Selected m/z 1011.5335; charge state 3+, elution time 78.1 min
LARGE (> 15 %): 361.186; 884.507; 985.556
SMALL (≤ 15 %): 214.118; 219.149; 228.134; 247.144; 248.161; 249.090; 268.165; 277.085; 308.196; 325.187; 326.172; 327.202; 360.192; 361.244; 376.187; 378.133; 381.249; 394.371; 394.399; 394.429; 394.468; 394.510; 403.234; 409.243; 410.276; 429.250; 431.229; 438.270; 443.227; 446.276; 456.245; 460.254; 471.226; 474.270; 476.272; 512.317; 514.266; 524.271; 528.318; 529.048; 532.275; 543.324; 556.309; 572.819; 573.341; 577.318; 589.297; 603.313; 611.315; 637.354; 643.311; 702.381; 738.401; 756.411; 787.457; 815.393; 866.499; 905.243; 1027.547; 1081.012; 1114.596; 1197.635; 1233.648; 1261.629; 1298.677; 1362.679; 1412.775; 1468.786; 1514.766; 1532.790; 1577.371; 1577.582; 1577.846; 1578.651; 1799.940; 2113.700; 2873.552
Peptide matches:
- FVNIVEPVYATPAVGLTM[+15.9949]ETPPLTDITK (99%)
Precursor error: -1.4 ppm; Share of listed intensity explained: 80%; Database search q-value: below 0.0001; Protein: Smp_202690 (A0A3Q0KV25); Location: 41-68; Observed mass: 3031.579 Da; Residues whose order the peaks leave open: F1-V2, P7-T11, P12-V14, G15-L16, P22-L23, T27-K28
Annotated peaks:
mz,ion
248.161,y2
361.244,y3
476.272,y4
577.318,y5
787.457,y7
884.507,y8
985.556,y9
1114.596,y10
1261.629,y11
1362.679,y12
1532.790,y14
1799.940,y17
247.144,b2
361.186,b3
474.270,b4
573.341,b5
702.381,b6
1233.648,b11
866.499,y8-H2O
1197.635,y11-CH4SO
1298.677,y12-CH4SO
1468.786,y14-CH4SO
1514.766,y14-H2O
556.309,b5-NH3
219.149,a2
446.276,a4
214.118,VN internal
228.134,NI internal
249.090,TM[+15.9949] internal
268.165,PAV internal
277.085,M[+15.9949]E internal
308.196,PPL internal
325.187,PAVG internal
326.172,VEP internal
327.202,VNI internal
360.192,PVY internal
378.133,TM[+15.9949]E internal
409.243,TPPL internal
431.229,PVYA internal
438.270,PAVGL internal
456.245,NIVE internal
524.271,PPLTD internal
532.275,PVYAT internal
637.354,PPLTDI internal

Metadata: Sample origin: Schistosoma mansoni. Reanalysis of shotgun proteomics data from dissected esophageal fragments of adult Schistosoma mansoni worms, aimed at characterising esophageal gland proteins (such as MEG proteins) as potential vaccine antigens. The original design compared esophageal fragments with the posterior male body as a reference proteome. The sample: material: esophageal fragment of adult worm; time: adult, 45 days after mouse infection. Peptides were generated by digestion with trypsin. The instrument in this experiment was Q Exactive HF.